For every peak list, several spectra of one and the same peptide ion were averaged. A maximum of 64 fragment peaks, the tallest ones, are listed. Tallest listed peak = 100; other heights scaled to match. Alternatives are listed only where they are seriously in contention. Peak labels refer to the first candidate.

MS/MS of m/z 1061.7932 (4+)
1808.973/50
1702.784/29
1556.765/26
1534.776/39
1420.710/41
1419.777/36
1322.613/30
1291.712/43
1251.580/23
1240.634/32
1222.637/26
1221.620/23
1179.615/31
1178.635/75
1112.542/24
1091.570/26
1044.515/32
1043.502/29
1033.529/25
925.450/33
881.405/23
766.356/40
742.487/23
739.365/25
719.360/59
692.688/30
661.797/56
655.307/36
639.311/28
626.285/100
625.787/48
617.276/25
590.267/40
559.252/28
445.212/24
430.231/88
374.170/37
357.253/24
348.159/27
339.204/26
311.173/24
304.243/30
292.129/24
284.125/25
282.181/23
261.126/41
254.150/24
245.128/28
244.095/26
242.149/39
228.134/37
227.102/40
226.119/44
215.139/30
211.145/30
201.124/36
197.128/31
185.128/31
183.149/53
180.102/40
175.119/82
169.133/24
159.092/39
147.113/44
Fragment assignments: 147.113 y1 | 430.231 y4 | 1808.973 y16 | 1240.634 y22(2+) | 766.356 b6 | 881.405 b7 | 1251.580 b11 | 626.285 b11(2+) | 1322.613 b12 | 661.797 b12(2+) | 617.276 b11-H2O(2+) | 282.181 internal-LPA | 284.125 internal-PAD | 339.204 internal-QLP | 348.159 internal-EFA | 374.170 internal-PEF | 445.212 internal-PEFA | 559.252 internal-PEFAN
Proposed peptide: HHQTYVN[Deamidated]NANAALESLPEFANLPVEELITKLDQLPADK
Confidence: long shot
Close rivals: HHQTYVNNAN[Deamidated]AALESLPEFANLPVEELITKLDQLPADK [long shot]; HHQTYVNN[Deamidated]ANAALESLPEFANLPVEELITKLDQLPADK [long shot]

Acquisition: Species sampled: Escherichia coli. Method used for fragmentation: HCD.